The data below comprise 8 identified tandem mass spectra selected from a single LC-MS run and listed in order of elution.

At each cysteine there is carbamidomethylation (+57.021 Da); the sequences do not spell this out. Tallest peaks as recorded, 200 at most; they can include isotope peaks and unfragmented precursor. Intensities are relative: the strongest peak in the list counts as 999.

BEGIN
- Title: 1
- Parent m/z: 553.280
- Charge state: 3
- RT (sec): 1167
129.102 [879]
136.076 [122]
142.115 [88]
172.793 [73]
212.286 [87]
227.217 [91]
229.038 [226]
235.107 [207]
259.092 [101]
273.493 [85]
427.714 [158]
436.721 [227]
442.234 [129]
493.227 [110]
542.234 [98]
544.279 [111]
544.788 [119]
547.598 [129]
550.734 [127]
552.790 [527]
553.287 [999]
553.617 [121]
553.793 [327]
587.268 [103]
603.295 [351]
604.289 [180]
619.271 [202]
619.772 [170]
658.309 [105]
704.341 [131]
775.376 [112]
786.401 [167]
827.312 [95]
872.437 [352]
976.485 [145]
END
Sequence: KAEEEKAPATPKTEE [fairly confident]
Matched peaks: 603.295 -> y5; 704.341 -> y6; 775.376 -> y7; 872.437 -> y8; 436.721 -> y8++; 587.268 -> b5; 786.401 -> b7; 442.234 -> b8++; 259.092 -> y2-H2O; 427.714 -> y8-H2O++; 547.598 -> parent-NH3+++

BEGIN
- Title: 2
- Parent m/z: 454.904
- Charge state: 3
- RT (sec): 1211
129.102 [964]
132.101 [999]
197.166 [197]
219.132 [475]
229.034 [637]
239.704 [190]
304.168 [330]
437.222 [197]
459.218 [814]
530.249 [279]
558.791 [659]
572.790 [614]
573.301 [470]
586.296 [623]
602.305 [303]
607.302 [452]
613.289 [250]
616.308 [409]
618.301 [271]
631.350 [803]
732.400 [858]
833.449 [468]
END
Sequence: KSNEATTGRQASL [confident]
Matched peaks: 132.101 -> y1; 219.132 -> y2; 631.350 -> y6; 732.400 -> y7; 833.449 -> y8; 459.218 -> b4; 530.249 -> b5; 572.790 -> b11++; 616.308 -> b12++; 613.289 -> b6-H2O; 607.302 -> b12-H2O++

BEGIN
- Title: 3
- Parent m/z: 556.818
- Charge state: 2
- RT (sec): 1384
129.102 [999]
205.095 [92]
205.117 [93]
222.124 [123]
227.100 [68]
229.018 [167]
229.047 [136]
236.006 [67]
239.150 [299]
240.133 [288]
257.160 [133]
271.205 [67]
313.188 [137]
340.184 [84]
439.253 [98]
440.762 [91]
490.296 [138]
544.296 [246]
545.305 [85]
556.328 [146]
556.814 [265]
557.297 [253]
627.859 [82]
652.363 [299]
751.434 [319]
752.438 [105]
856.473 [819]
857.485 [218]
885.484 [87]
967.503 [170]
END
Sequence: KQPSKPEIVS [fairly confident]
Matched peaks: 205.117 -> y2; 544.296 -> y5; 856.473 -> y8; 257.160 -> b2; 967.503 -> y9-NH3; 239.150 -> b2-H2O; 240.133 -> b2-NH3; 313.188 -> int. PSK; 340.184 -> int. PEI; 439.253 -> int. PEIV; 652.363 -> int. PSKPEI

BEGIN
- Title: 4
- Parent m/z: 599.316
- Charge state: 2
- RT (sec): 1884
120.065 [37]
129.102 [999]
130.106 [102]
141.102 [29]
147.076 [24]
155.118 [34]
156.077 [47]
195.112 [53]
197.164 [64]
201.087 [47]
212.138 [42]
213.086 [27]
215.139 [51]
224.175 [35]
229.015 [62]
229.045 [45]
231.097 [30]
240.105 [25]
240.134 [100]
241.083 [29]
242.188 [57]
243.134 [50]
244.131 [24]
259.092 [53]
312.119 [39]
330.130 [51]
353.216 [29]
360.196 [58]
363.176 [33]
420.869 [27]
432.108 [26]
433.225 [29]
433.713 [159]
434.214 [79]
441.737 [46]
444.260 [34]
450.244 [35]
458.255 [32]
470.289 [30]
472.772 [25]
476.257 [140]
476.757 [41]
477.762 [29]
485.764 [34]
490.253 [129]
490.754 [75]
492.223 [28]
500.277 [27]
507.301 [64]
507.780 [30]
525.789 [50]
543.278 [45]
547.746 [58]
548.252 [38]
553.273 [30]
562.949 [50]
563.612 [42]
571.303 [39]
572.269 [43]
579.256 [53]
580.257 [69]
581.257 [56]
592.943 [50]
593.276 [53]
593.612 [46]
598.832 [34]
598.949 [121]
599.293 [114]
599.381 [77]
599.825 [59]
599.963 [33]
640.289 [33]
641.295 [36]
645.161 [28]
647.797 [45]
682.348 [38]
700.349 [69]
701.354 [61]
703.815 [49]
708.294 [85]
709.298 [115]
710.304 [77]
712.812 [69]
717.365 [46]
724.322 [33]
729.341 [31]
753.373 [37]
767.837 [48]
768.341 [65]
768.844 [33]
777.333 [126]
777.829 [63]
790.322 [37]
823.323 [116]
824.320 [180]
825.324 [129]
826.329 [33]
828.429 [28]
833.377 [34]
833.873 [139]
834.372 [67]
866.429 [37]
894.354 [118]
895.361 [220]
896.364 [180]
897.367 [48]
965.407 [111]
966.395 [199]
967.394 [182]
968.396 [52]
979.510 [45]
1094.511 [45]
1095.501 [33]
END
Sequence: KLQHPDM[Oxidation]LVT [fairly confident]
Matched peaks: 120.065 -> y1; 242.188 -> b2; 507.301 -> b4; 360.196 -> b6++; 866.429 -> b7; 433.713 -> b7++; 979.510 -> b8; 490.253 -> b8++; 224.175 -> b2-H2O; 353.216 -> b3-NH3; 434.214 -> b7++ isotope; 490.754 -> b8++ isotope
Further peaks fit a co-eluting peptide: KLEEAEKAADESERGM, charge 3, m/z 598.28; its peaks: 492.223 -> y4; 579.256 -> y5; 700.349 -> b6; 708.294 -> y6; 823.323 -> y7; 965.407 -> y9

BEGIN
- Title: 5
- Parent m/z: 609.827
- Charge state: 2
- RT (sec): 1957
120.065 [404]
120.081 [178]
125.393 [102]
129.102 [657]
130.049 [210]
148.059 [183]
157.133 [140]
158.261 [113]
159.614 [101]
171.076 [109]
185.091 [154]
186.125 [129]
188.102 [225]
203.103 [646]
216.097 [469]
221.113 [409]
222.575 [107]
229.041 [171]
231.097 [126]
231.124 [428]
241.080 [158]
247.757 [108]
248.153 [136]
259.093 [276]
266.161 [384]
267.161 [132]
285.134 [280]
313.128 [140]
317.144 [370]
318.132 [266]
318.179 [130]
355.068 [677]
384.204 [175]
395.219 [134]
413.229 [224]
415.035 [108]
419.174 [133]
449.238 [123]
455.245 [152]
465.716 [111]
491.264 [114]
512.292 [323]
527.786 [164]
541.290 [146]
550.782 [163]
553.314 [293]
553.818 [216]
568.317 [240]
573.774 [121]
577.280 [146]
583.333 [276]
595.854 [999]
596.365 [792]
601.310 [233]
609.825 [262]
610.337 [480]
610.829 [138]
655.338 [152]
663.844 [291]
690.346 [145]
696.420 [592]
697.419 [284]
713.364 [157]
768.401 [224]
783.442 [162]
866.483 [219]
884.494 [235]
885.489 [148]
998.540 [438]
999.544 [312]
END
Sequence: KHFVALSTNTT [confident]
Matched peaks: 120.065 -> y1; 221.113 -> y2; 266.161 -> b2; 413.229 -> b3; 512.292 -> b4; 583.333 -> b5; 696.420 -> b6; 783.442 -> b7; 884.494 -> b8; 998.540 -> b9; 203.103 -> y2-H2O; 317.144 -> y3-H2O; 318.132 -> y3-NH3; 419.174 -> y4-NH3; 248.153 -> b2-H2O; 395.219 -> b3-H2O; 866.483 -> b8-H2O; 491.264 -> b9-NH3++; 541.290 -> b10-H2O++; 601.310 -> parent-NH3++; 609.825 -> parent++; 318.179 -> int. FVA; 384.204 -> int. HFV; 120.081 -> imm F; 697.419 -> b6 isotope; 999.544 -> b9 isotope

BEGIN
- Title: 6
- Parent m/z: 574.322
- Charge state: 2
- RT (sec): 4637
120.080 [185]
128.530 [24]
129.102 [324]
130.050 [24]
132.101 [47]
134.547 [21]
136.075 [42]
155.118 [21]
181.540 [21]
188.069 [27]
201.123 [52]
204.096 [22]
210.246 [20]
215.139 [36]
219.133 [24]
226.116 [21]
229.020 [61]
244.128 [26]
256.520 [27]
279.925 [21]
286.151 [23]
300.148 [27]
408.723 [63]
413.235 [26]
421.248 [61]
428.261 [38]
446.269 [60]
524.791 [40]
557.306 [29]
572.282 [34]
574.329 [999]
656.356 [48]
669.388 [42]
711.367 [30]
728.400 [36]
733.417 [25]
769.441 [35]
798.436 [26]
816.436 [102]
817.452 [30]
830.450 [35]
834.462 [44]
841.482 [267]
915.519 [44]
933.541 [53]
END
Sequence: KALELNM[Oxidation]LSL [fairly confident]
Matched peaks: 132.101 -> y1; 219.133 -> y2; 669.388 -> b6; 816.436 -> b7; 408.723 -> b7++; 201.123 -> y2-H2O

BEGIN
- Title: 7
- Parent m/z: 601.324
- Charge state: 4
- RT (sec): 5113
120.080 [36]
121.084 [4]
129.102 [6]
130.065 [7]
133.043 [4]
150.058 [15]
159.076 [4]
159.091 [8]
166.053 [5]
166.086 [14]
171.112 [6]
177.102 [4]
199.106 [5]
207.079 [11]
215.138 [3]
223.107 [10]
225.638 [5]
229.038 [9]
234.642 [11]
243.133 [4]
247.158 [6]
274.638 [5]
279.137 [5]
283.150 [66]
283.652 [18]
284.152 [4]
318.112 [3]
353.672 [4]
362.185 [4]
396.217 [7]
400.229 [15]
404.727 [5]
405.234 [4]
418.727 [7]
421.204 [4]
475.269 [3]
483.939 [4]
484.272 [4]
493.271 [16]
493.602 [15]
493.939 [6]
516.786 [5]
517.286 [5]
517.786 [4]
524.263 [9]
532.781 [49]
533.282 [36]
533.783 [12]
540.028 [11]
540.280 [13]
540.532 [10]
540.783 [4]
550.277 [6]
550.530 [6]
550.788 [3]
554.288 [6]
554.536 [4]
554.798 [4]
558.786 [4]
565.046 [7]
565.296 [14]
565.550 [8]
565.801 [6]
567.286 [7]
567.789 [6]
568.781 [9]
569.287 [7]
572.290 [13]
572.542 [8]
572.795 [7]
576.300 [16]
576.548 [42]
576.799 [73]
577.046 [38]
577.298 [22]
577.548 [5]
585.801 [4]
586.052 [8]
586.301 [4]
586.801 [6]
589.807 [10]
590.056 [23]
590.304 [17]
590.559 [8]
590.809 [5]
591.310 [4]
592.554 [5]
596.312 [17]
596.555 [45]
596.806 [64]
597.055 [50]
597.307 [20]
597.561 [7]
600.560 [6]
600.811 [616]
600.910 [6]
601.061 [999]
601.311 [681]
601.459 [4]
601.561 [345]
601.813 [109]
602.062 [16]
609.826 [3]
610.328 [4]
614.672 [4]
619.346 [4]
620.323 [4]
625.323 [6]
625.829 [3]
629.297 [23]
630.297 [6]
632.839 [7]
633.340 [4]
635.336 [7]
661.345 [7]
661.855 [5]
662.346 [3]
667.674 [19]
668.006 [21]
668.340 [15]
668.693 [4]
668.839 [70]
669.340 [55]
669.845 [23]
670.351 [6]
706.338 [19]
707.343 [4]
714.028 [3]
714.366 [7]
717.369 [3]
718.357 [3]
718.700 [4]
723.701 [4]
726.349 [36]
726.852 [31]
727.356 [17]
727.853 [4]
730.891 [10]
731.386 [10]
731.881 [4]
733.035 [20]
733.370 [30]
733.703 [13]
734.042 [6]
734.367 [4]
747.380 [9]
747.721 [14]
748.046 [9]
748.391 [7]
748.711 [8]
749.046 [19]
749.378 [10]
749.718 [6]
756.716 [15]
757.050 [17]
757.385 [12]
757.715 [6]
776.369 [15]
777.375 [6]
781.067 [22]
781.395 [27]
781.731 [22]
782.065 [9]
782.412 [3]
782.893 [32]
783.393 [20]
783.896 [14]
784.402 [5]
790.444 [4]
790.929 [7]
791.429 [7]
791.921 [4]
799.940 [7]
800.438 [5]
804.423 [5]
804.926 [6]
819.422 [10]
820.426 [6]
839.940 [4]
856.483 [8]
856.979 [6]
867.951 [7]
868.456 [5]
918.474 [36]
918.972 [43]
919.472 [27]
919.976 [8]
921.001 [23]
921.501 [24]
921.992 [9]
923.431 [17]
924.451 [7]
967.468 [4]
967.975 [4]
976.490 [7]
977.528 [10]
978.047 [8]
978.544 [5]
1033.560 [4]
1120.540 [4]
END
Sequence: KGVITVKDGKTLNDELEIIEGM [fairly confident]
Matched peaks: 150.058 -> y1; 207.079 -> y2; 804.423 -> y7; 635.336 -> y17+++; 799.940 -> b15++; 856.483 -> b16++; 921.001 -> b17++; 977.528 -> b18++; 318.112 -> y3-H2O; 790.929 -> b15-H2O++; 791.429 -> b15-NH3++; 800.438 -> b15++ isotope; 856.979 -> b16++ isotope; 921.501 -> b17++ isotope

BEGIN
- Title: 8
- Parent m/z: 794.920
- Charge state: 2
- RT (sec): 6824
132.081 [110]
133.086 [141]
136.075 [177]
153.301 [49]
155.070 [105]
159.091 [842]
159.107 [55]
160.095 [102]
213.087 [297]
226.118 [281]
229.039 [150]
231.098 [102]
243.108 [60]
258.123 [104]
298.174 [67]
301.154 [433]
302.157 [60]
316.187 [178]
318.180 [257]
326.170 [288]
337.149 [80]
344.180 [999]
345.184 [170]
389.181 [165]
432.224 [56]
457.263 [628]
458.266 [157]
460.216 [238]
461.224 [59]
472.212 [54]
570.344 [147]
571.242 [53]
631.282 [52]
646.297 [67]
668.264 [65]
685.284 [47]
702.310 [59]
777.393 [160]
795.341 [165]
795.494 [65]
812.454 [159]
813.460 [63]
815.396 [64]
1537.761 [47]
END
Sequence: [Acetyl]-STLLINQPQYAWL [confident]
Matched peaks: 318.180 -> y2; 777.393 -> y6; 231.098 -> b2; 344.180 -> b3; 457.263 -> b4; 570.344 -> b5; 812.454 -> b7; 213.087 -> b2-H2O; 326.170 -> b3-H2O; 316.187 -> a3; 226.118 -> int. QP; 243.108 -> int. NQ; 258.123 -> int. AW; 389.181 -> int. PQY; 460.216 -> int. PQYA; 646.297 -> int. PQYAW; 136.075 -> imm Y; 159.091 -> imm W; 160.095 -> imm W isotope; 345.184 -> b3 isotope; 458.266 -> b4 isotope; 813.460 -> b7 isotope

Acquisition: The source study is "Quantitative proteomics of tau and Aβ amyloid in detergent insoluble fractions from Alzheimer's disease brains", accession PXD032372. The sample was sourced from Homo sapiens. Conditions of this sample: material: frontal cortex; clinical group: Alzheimer's disease. Digestion was done with Lys-N. The peptide ions were fragmented by HCD; the mass spectrometer was Orbitrap Eclipse.